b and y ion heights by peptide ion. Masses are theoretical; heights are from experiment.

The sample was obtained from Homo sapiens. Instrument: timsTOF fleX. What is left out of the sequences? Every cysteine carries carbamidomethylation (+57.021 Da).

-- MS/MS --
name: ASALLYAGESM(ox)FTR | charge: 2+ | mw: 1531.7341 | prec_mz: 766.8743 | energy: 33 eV
#m/z|Relative|ion
456.282|91.94|b5
570.270|19.36|y4
619.345|93.55|b6
690.382|83.89|b7
747.404|33.86|b8
843.367|100.00|y7
914.404|79.05|y8
1077.467|16.13|y9
1190.551|53.22|y10

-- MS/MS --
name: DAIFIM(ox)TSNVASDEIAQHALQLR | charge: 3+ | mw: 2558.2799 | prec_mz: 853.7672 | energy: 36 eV
#m/z|Relative|ion
300.155|40.16|b3
447.224|35.89|b4
468.772|68.36|y8^2
525.314|33.33|y9^2
560.308|35.03|b5
589.836|64.94|y10^2
600.383|35.03|y5
690.865|32.47|y12^2
707.343|8.54|b6
726.384|62.40|y13^2
775.918|100.00|y14^2
808.391|46.14|b7
832.939|56.40|y15^2
876.455|79.49|y16^2
895.423|18.80|b8
926.979|85.45|y17^2
936.537|27.34|y8
1000.497|51.27|y18^2
1057.039|79.49|y19^2
1072.520|38.45|b20^2
1108.534|36.74|b10
1130.573|52.15|y20^2
1178.664|33.33|y10
1179.571|29.91|b11
1380.723|49.56|y12

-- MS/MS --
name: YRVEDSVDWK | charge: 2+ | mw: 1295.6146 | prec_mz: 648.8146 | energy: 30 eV
#m/z|Relative|ion
333.192|45.29|y2
663.310|94.34|b5
750.342|26.42|b6
849.410|73.58|b7
964.437|100.00|b8
1150.516|18.87|b9

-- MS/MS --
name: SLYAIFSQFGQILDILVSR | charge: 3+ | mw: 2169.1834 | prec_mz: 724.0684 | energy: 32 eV
#m/z|Relative|ion
262.151|64.89|y2
361.219|85.11|y3
364.187|50.00|b3
435.224|50.00|b4
464.795|75.54|y8^2
474.303|100.00|y4
528.824|85.11|y9^2
548.308|20.21|b5
587.388|56.40|y5
694.898|84.03|y12^2
695.376|45.75|b6
702.414|76.61|y6
782.408|57.47|b7
811.949|60.64|y14^2
815.499|88.28|y7
904.009|71.29|y16^2
928.583|25.54|y8
985.541|82.96|y17^2
1056.641|25.54|y9
1057.535|35.11|b9
1113.663|47.88|y10
1242.615|30.86|b11
1355.699|56.40|b12

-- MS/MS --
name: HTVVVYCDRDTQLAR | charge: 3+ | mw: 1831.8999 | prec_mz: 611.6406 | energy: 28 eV
#m/z|Relative|ion
430.241|88.87|y7^2
536.319|49.39|b5
588.346|34.57|y5
673.812|62.94|b11^2
698.836|65.43|y11^2
737.841|24.69|b12^2
748.370|100.00|y12^2
797.904|56.79|y13^2
848.428|75.29|y14^2
859.413|32.10|b7

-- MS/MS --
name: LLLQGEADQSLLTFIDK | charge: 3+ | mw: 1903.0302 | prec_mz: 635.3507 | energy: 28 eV
#m/z|Relative|ion
623.340|56.69|y5
725.419|43.33|b7
736.424|100.00|y6
840.446|52.25|b8
849.508|57.76|y7
936.540|27.78|y8
1168.621|32.23|b11

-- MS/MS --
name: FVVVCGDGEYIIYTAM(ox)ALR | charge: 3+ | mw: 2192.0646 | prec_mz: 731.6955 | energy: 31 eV
#m/z|Relative|ion
346.213|37.08|b3
359.240|19.87|y3
445.281|36.43|b4
477.758|58.94|y8^2
506.276|25.83|y4
577.313|25.17|y5
615.831|49.66|y10^2
678.360|52.29|y6
680.352|37.74|y11^2
777.360|15.89|b7
834.381|27.81|b8
841.424|100.00|y7
874.903|57.62|y15^2
924.437|52.98|y16^2
954.508|45.04|y8
963.424|47.02|b9
973.971|39.06|y17^2
1023.505|6.62|y18^2
1067.592|23.18|y9
1126.487|27.81|b10
1230.655|19.20|y10
1239.571|23.18|b11

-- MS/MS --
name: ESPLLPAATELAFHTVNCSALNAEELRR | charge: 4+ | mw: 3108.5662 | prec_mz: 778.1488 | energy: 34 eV
#m/z|Relative|ion
427.219|47.71|b4
444.238|35.79|y7^2
540.303|100.00|b5
573.347|66.99|y4
739.388|62.40|b14^2
766.386|51.37|y13^2
779.430|55.03|b8
816.910|24.77|y14^2
885.439|53.22|y15^2
896.467|38.53|b17^2
958.973|74.32|y16^2
994.492|50.44|y17^2
1055.517|55.96|b20^2
1115.555|18.35|y19^2
1158.623|20.18|y10
1166.079|68.80|y20^2
1193.641|53.22|b12
1285.643|37.62|y23^2